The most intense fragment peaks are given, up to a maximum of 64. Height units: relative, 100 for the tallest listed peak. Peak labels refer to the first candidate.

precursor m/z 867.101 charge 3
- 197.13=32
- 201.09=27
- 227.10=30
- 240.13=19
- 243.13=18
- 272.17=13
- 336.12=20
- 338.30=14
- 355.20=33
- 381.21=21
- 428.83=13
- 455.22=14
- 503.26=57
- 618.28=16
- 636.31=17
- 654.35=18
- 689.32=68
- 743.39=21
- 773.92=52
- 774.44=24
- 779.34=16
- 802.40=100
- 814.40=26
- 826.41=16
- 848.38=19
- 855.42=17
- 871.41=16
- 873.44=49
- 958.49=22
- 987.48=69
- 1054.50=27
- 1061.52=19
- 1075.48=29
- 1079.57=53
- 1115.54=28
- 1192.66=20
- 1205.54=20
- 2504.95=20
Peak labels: 503.26 y4, 618.28 y5, 689.32 y6, 802.40 y7, 873.44 y8, 987.48 y9, 1115.54 y10, 201.09 b2
Hits: {"AEIDNVKKQC(+57.02)ANLQNAIADAEQR": "90%"}
Modified residues: carbamidomethylation on C10
Calculated mass: 2598.2820 Da
Explained intensity: 38%
Source protein: Keratin, type II cytoskeletal 5 (KRT5, P13647)
Location: 398-420
Precursor neutral mass: 2598.281 Da
Stretches of unproven order: A1-E2, I3-L13, A20-R23

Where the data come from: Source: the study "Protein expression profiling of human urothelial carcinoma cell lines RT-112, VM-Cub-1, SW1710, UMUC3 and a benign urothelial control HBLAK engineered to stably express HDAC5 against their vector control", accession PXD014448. Source organism: Homo sapiens. The sample was digested using trypsin. Instrument used: Q Exactive. Fragmentation used: HCD.